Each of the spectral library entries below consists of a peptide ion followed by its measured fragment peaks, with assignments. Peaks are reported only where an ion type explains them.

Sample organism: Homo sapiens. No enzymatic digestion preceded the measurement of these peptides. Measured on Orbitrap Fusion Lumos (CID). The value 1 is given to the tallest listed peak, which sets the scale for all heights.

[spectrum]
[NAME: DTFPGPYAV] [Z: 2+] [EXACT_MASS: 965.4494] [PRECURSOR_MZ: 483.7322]
       m/z  Intensity annotation
    849.38       0.45         b8
    831.37       0.06      b8-18
    778.34       0.16         b7
    750.39       0.04         y7
    603.31       1.00         y6
    518.22       0.08         b5
    506.26       0.18         y5
    461.20       0.12         b4
    449.24       0.60         y4
    364.15       0.16         b3
    346.14       0.58      b3-18
    189.12       0.07         y2
P(correct): 0.99

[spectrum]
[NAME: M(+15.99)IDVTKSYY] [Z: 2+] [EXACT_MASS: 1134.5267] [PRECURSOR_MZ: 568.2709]
       m/z  Intensity annotation
    954.46       1.00         b8
    936.45       0.21      b8-18
    875.41       0.99         y7
    791.40       0.29         b7
    760.39       0.24         y6
    704.36       0.10         b6
    661.32       0.46         y5
    576.27       0.06         b5
    536.27       0.46 precursor-64^2+
    512.27       0.15      b5-64
    475.22       0.23         b4
    468.73       0.16   b8-18^2+
    447.23       0.09         a4
    444.24       0.44 internal DVTK
    376.15       0.21         b3
    345.14       0.14         y2
    261.13       0.14         b2
    233.13       0.32         a2
    182.08       0.24         y1
P(correct): 0.99

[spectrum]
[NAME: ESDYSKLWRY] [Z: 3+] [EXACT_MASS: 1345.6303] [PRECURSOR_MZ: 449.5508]
       m/z  Intensity annotation
    692.29       0.41      b6-18
    637.35       0.11         y4
    565.78       0.18      y8^2+
    564.19       0.11      b5-18
    524.26       0.64         y3
    508.27       0.17      y7^2+
    496.22       0.05   b8-18^2+
    477.16       0.24      b4-18
    426.74       1.00      y6^2+
    403.19       0.28   b7-18^2+
    383.22       0.25      y5^2+
    346.65       0.11   b6-18^2+
    319.18       0.26      y4^2+
    262.63       0.09      y3^2+
    136.08       0.04 immonium Y
P(correct): 0.99